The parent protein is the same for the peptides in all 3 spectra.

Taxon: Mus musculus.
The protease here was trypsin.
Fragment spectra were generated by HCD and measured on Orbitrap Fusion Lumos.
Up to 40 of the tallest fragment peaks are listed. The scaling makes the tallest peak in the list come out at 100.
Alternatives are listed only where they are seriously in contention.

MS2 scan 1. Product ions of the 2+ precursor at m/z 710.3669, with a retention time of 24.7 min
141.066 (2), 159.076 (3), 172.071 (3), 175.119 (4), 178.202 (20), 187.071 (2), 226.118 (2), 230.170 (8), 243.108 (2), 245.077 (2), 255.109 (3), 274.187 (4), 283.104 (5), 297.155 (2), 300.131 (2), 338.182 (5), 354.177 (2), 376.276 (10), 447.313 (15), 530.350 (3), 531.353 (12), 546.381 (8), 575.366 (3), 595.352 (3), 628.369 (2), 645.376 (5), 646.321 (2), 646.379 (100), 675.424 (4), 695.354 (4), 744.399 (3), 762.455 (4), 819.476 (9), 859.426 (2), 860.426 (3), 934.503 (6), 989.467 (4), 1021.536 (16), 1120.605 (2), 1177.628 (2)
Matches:
* GNAGVSDGSEVAK[TMT6plex] (99%)
Assignments:
y8	1021.536
y2	447.313
y1	376.276
y6	819.476
tag ion	230.170
y3	546.381
y7	934.503
b4-NH3	283.104
y5	762.455
y4	675.424
b2	172.071
b4	300.131
b3	243.108
y10	1177.628
y9	1120.605

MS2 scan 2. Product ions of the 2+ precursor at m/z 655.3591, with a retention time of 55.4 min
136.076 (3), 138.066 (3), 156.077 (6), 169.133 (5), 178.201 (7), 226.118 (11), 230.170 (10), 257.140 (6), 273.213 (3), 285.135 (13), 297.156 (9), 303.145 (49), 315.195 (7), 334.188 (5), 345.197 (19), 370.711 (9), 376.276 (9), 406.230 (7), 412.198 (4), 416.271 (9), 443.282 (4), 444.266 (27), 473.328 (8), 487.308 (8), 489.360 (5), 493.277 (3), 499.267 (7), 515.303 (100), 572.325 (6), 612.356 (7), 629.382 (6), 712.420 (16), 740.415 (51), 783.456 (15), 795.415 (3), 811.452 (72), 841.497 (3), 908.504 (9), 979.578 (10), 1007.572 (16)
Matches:
* [TMT6plex]-DVAPQAPVHF (99%)
Assignments:
b3	515.303
b6	811.452
b5	740.415
y2	303.145
b2	444.266
b1	345.197
a5	712.420
b8	1007.572
a6	783.456
y2-H2O	285.135
int PQ	226.118
a8	979.578
tag ion	230.170
a2	416.271
int APQ	297.156
b7	908.504
a3	487.308
b4	612.356
y4	499.267
int PVH	334.188
int PQAPV	493.277
y7	795.415

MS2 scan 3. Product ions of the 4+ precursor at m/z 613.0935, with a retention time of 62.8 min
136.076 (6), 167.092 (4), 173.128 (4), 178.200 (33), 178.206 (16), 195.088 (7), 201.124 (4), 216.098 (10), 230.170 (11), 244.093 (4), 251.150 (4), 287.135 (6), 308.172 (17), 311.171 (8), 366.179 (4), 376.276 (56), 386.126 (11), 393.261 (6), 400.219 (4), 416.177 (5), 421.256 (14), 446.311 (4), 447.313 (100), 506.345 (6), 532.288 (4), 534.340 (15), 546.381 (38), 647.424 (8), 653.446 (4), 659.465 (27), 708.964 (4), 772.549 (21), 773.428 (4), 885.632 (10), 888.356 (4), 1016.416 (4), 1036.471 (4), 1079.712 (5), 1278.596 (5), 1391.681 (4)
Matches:
* ISQAEEDDQQLLGHLLLVAK[TMT6plex] (99%)
Assignments:
y2	447.313
y1	376.276
y3	546.381
y4	659.465
y5	772.549
int LGH	308.172
int LLGH	421.256
tag ion	230.170
y6	885.632
int SQ	216.098
b3-H2O	311.171
int GH	195.088
int SQA	287.135
int SQAE	416.177
y8	1079.712
y11-NH3^2	708.964
b4	400.219
int HL	251.150
b8	888.356
b9	1016.416
a2	173.128
int GH-CO	167.092
y10^2	653.446
int DQ	244.093
b2	201.124

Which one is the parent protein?
Adenosine 5'-monophosphoramidase HINT2 (Hint2, Q9D0S9).

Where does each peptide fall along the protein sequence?
GNAGVSDGSEVAK (30-42), DVAPQAPVHF (80-89), ISQAEEDDQQLLGHLLLVAK (100-119).

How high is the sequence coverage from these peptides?
Of the 163 residues in the protein, the peptides cover 43, or 26%.